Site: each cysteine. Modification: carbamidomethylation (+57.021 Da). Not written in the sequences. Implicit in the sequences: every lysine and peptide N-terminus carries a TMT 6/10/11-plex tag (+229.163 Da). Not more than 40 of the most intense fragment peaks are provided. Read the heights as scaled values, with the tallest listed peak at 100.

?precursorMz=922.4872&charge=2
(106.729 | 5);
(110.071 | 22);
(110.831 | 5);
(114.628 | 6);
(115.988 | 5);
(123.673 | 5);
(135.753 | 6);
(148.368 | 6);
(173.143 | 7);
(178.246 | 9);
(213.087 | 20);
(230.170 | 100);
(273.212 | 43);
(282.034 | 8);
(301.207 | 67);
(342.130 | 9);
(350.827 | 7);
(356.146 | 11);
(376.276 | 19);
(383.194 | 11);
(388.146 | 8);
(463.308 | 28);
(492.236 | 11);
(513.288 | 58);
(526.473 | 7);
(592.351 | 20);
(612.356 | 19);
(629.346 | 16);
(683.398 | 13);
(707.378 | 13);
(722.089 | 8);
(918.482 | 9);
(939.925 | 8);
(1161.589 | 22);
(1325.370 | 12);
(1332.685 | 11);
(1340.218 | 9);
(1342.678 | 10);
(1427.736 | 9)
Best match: APDVAPEEVDESK
P(correct): 0.99
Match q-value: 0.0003; Protein's organism: Homo sapiens; Order not fixed by the main ion series: P2-D3, P6-V9
Fragment matches: 213.09 -> internal PD, 230.17 -> tag ion, 273.21 -> a1, 301.21 -> b1, 356.15 -> internal PEE, 376.28 -> y1, 383.19 -> internal PDVA, 463.31 -> y2, 513.29 -> b3, 592.35 -> y3, 612.36 -> b4, 683.40 -> b5, 707.38 -> y4, 1161.59 -> y8

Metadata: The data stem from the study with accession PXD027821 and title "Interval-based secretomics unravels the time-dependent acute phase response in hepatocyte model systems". Sample origin: Homo sapiens. Conditions of this sample: material: secretome (cell culture supernatant). Protease used: trypsin. What were the spectra measured on? Q Exactive.